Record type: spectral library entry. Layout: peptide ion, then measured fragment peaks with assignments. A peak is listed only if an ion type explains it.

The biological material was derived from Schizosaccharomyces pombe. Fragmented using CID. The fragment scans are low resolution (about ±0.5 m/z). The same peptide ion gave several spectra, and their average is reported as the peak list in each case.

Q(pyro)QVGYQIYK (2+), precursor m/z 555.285
240.10(0.16) (b2)
310.20(0.25) (y2)
339.10(0.39) (b3)
396.20(0.61) (b4)
405.30(0.08) (y3-H2O)
423.30(0.21) (y3)
545.90(1.00) (parent-H2O²⁺)
559.40(0.14) (b5)
687.20(0.15) (b6)
688.20(0.09) (b6+i)
714.30(0.18) (y5)
771.40(0.54) (y6)
800.40(0.37) (b7)
870.50(0.19) (y7)
963.40(0.32) (b8)
Estimated probability: 99%

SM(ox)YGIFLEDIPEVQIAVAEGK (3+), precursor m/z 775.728
503.40(0.16) (y5)
568.10(0.20) (b5)
571.00(1.00) (y11²⁺)
806.10(0.03) (y15²⁺)
815.40(0.05) (y8)
876.50(0.22) (b15²⁺)
911.80(0.28) (b16²⁺)
914.50(0.07) (y9)
997.30(0.28) (b18²⁺)
1061.30(0.23) (b19²⁺)
1072.40(0.37) (b9)
1073.30(0.09) (b9+i)
1140.50(0.60) (y11)
1141.70(0.23) (y11+i)
1185.60(0.58) (b10)
1186.70(0.18) (b10+i)
Estimated probability: 99%

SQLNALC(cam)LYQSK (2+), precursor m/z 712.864
216.10(0.13) (b2)
362.30(0.17) (y3)
497.30(0.14) (b5-NH3)
514.30(0.23) (b5)
525.40(0.51) (y4)
605.30(0.17) (y10²⁺)
627.40(0.24) (b6)
638.30(0.35) (y5)
703.60(0.67) (parent-H2O²⁺)
798.30(1.00) (y6)
799.40(0.15) (y6+i)
900.30(0.21) (b8)
911.50(0.71) (y7)
912.50(0.18) (y7+i)
982.80(0.39) (y8)
1063.50(0.29) (b9)
1064.40(0.17) (b9+i)
1096.40(0.54) (y9)
1097.60(0.13) (y9+i)
1191.50(0.27) (b10)
1192.70(0.16) (b10+i)
1209.50(0.51) (y10)
1210.60(0.13) (y10+i)
Estimated probability: 99%

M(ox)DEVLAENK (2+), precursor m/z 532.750
244.20(0.07) (y2-NH3)
261.20(0.31) (y2)
263.10(0.27) (b2)
390.20(0.19) (y3)
392.00(0.42) (b3)
444.20(0.07) (y4-NH3)
461.20(0.80) (y4)
463.20(0.09) (a4)
473.10(0.10) (b4-H2O)
491.10(0.44) (b4)
492.00(0.10) (b4+i)
524.00(0.90) (parent-H2O²⁺)
574.30(1.00) (y5)
575.30(0.11) (y5+i)
586.20(0.13) (b5-H2O)
604.20(0.23) (b5)
657.30(0.10) (b6-H2O)
673.40(0.63) (y6)
674.50(0.11) (y6+i)
675.30(0.20) (b6)
802.40(0.33) (y7)
803.60(0.07) (y7+i)
804.30(0.21) (b7)
917.40(0.09) (y8)
918.50(0.10) (b8)
Estimated probability: 99%

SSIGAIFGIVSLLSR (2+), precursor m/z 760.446
262.10(0.16) (y2)
375.30(0.18) (y3)
398.20(0.08) (b5-H2O)
416.40(0.07) (b5)
488.40(0.52) (y4)
511.30(0.22) (b6-H2O)
529.30(0.17) (b6)
575.30(0.90) (y5)
576.20(0.08) (y5+i)
658.20(0.17) (b7-H2O)
674.40(0.50) (y6)
676.20(0.25) (b7)
733.30(0.10) (b8)
787.60(0.26) (y7)
828.40(0.21) (b9-H2O)
844.40(0.97) (y8)
845.40(0.13) (y8+i)
927.40(0.30) (b10-H2O)
945.50(0.38) (b10)
991.70(1.00) (y9)
1014.50(0.18) (b11-H2O)
1032.60(0.28) (b11)
1104.80(0.24) (y10)
1232.60(0.10) (y12)
1240.60(0.22) (b13-H2O)
1258.60(0.22) (b13)
1327.80(0.08) (b14-H2O or y13-H2O)
1345.70(0.23) (b14 or y13)
Estimated probability: 99%